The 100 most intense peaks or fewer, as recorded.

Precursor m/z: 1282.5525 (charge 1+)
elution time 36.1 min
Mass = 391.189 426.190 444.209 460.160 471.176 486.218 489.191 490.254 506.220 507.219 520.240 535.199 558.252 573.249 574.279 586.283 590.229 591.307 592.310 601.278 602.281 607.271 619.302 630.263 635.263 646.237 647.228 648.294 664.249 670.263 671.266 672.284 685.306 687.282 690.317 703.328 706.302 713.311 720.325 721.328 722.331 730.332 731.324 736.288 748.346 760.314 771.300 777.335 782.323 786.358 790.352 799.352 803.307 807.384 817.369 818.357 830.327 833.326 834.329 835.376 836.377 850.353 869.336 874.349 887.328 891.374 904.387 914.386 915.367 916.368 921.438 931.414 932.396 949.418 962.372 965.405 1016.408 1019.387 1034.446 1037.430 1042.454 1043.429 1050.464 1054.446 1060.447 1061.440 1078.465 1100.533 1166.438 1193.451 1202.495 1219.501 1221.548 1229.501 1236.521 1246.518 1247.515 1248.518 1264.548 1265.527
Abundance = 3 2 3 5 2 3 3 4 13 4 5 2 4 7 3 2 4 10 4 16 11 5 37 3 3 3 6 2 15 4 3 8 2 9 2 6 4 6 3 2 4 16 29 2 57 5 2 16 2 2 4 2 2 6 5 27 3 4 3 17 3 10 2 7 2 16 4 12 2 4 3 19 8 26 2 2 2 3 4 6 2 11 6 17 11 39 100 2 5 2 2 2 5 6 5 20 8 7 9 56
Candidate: EVYNLESNEW [0.99]
Modified residues: none | Calculated mass: 1281.5513 Da | Error: -4.8 ppm | Explained intensity: 68% | Source protein: Influenza virus NS1A-binding protein (IVNS1ABP, Q9Y6Y0) | Residues: 624-633 | Taxon: Homo sapiens
Ion assignments:
y5	664.249
y6	777.335
y7	891.374
y8	1054.446
b4	506.220
b5	619.302
b6	748.346
b7	835.376
b8	949.418
b9	1078.465
y5-H2O	646.237
y5-NH3	647.228
y6-NH3	760.314
y7-NH3	874.349
b6-H2O	730.332
b6-NH3	731.324
b7-H2O	817.369
b7-NH3	818.357
b8-H2O	931.414
b8-NH3	932.396
b9-H2O	1060.447
b9-NH3	1061.440
a5	591.307
a7	807.384
a9	1050.464
parent-H2O	1264.548
parent-NH3	1265.527
internal YNL	391.189
internal NLES	444.209
internal ESNE	460.160
internal VYNL	490.254
internal YNLE	520.240
b4 isotope	507.219
a5 isotope	592.310
b7 isotope	836.377

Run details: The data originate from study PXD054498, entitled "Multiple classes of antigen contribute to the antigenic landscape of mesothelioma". The sample is from Homo sapiens. The sample: material: pleural effusion cells; clinical group: epithelioid malignant pleural mesothelioma; extract: HLA class I peptides (W6/32 immunoprecipitation). No protease digestion was performed before the peptides were measured. Instrument = Bruker Daltonics timsTOF series.